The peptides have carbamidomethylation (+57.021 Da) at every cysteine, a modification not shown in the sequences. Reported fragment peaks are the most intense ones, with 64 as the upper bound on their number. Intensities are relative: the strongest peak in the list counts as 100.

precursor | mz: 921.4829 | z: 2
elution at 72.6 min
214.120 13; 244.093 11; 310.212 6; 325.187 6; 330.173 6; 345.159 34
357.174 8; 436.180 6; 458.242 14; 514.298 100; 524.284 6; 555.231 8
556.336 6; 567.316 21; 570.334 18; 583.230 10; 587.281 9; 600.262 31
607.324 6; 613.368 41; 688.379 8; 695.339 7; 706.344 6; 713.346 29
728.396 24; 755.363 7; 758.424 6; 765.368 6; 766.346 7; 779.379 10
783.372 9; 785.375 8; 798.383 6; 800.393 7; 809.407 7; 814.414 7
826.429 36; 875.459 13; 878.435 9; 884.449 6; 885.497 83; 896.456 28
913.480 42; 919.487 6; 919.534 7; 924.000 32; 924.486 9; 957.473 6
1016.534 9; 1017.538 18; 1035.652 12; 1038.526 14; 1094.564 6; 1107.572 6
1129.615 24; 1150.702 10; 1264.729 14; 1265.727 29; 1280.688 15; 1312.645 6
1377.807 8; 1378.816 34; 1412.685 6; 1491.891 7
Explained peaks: 570.33 is y5+ | 885.50 is y8+ | 1016.53 is y9+ | 1129.62 is y10+ | 244.09 is b2+ | 357.17 is b3+ | 600.26 is b5+ | 713.35 is b6+ | 826.43 is b7+ | 957.47 is b8+ | 583.23 is b5-NH3+ | 695.34 is b6-H2O+ | 809.41 is b7-NH3+
Potential peptides: {"[+42.0106]-SNINEILMPAFPGQLR": 0.35}
Measured neutral mass: 1840.951 Da

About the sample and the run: Sample: Arabidopsis thaliana. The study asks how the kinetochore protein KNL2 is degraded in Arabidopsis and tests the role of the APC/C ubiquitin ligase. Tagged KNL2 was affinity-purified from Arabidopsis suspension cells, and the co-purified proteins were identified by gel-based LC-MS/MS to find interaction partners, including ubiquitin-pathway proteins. The sample: extract: IgG bead affinity purification, in-gel tryptic digest. The digest was prepared with trypsin. The measurements were made on maXis.